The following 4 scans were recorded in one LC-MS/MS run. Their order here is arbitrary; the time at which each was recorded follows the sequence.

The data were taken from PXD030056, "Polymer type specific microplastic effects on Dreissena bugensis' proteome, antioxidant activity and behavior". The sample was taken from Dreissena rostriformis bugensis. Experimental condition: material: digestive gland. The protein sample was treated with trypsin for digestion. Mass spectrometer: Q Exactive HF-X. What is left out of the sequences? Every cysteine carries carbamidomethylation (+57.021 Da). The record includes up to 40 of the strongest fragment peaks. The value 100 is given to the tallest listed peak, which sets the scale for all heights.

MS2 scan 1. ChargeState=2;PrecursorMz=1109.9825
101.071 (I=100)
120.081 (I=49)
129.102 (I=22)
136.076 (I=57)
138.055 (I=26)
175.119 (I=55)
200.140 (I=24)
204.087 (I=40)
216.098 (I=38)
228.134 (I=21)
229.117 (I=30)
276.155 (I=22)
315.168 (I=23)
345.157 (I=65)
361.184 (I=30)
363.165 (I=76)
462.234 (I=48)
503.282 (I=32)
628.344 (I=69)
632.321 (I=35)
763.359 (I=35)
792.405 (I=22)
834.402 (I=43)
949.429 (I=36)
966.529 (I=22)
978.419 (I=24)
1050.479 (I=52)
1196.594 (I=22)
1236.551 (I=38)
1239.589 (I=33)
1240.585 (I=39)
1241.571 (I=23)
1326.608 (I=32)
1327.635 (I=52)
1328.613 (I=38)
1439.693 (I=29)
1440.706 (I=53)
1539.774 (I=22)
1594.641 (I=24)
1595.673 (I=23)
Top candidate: FSQVYDDQWTDAMENLEK [high]
Assigned peaks:
- 276.155: y2
- 503.282: y4
- 632.321: y5
- 763.359: y6
- 834.402: y7
- 949.429: y8
- 1050.479: y9
- 1236.551: y10
- 363.165: b3
- 462.234: b4
- 129.102: y1-H2O
- 345.157: b3-H2O
- 200.140: internal QV-CO
- 216.098: internal SQ
- 228.134: internal QV
- 315.168: internal SQV
- 101.071: imm(Q)
- 120.081: imm(F)
- 136.076: imm(Y)
RT (min): 130.9

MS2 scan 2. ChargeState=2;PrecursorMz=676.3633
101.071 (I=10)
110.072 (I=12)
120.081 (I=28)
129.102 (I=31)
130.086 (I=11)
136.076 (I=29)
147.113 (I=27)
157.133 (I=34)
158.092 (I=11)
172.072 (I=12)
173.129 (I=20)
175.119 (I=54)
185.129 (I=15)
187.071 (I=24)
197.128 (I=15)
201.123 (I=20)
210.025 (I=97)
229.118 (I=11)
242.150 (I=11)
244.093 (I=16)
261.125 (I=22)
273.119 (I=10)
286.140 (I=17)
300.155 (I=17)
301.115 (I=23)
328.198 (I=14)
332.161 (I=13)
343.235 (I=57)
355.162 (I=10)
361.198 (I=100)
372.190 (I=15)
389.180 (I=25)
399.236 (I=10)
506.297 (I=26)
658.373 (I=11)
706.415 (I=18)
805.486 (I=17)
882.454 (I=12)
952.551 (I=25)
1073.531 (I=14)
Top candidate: GGGEVFVTVYPVK [high]
Assigned peaks:
- 147.113: y1
- 343.235: y3
- 506.297: y4
- 706.415: y6
- 805.486: y7
- 952.551: y8
- 172.072: b3
- 301.115: b4
- 129.102: y1-H2O
- 130.086: y1-NH3
- 273.119: a4
- 244.093: internal GGE
- 286.140: internal GEV
- 120.081: imm(F)
- 136.076: imm(Y)
RT (min): 95.3

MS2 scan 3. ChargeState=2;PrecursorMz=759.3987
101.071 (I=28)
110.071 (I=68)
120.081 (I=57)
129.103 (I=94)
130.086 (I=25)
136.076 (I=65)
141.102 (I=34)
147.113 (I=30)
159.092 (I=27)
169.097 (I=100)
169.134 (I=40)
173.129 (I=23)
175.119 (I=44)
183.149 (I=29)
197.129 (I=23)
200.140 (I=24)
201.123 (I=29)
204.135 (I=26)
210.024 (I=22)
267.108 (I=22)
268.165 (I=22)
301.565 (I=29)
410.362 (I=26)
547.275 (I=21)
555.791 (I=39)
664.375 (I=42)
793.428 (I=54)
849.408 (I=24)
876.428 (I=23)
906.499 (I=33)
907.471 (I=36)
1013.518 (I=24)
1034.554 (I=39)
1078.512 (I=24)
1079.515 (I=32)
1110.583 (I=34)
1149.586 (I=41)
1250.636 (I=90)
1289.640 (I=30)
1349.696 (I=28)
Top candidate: APVTDQLEYVNLR [high]
Assigned peaks:
- 175.119: y1
- 664.375: y5
- 793.428: y6
- 906.499: y7
- 1034.554: y8
- 1149.586: y9
- 1250.636: y10
- 1349.696: y11
- 169.097: b2
- 268.165: b3
- 141.102: a2
- 101.071: imm(Q)
- 136.076: imm(Y)
RT (min): 95.9

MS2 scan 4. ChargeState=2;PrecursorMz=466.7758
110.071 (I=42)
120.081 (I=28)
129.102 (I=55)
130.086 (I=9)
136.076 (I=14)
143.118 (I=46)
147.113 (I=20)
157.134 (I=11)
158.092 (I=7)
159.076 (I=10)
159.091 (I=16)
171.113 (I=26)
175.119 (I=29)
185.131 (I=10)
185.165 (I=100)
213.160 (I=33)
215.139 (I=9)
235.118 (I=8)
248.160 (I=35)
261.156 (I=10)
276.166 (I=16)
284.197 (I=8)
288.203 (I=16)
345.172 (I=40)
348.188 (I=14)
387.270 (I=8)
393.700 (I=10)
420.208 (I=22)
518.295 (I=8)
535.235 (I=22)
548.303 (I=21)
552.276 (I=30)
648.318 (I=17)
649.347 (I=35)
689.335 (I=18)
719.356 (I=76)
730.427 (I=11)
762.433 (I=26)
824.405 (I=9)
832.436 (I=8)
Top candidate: AVITSLSGGK [high]
Assigned peaks:
- 147.113: y1
- 261.156: y3
- 348.188: y4
- 548.303: y6
- 649.347: y7
- 762.433: y8
- 171.113: b2
- 284.197: b3
- 129.102: y1-H2O
- 130.086: y1-NH3
- 143.118: a2
Further peaks fit a co-eluting peptide: VIALDGDTK/2 at m/z 466.26, with b2 213.160, y2 248.160, y4 420.208, y5 535.235, y6 648.318, y7 719.356, y8 832.436
RT (min): 53.9